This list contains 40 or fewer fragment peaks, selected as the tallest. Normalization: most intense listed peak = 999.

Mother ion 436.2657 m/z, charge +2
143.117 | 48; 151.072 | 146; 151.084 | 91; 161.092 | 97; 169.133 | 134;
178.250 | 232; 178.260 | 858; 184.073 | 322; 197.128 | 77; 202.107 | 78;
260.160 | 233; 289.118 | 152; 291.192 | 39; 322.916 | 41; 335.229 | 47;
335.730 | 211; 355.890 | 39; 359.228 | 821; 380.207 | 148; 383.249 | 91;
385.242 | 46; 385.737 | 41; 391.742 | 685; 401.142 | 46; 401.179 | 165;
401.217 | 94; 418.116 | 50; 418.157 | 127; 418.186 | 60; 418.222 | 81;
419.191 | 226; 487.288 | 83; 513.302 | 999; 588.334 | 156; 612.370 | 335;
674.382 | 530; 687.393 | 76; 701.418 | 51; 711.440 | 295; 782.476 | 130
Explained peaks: 143.117 -> a2 | 161.092 -> y2 | 260.160 -> y3 | 359.228 -> y4 | 385.242 -> b4 | 487.288 -> y6 | 513.302 -> b6 | 588.334 -> y7 | 612.370 -> b7 | 701.418 -> y8 | 711.440 -> b8 | 782.476 -> b9
Putative IDs:
- AVITGAVVAA | firm
Modified residues: none
Monoisotopic mass: 870.5175 Da
Error: -0.7 ppm
Explained intensity: 40%
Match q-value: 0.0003
Taxon: Homo sapiens
Order not fixed by the main ion series: A1-V2, G5-A6

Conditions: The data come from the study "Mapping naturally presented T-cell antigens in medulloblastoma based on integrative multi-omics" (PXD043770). Material from Homo sapiens was analysed. The sample: material: brain tumor tissue; clinical group: medulloblastoma; extract: HLA class I immunoprecipitation (W6/32). The samples were not digested with a protease. How were the spectra acquired? On Orbitrap Fusion Lumos, using CID.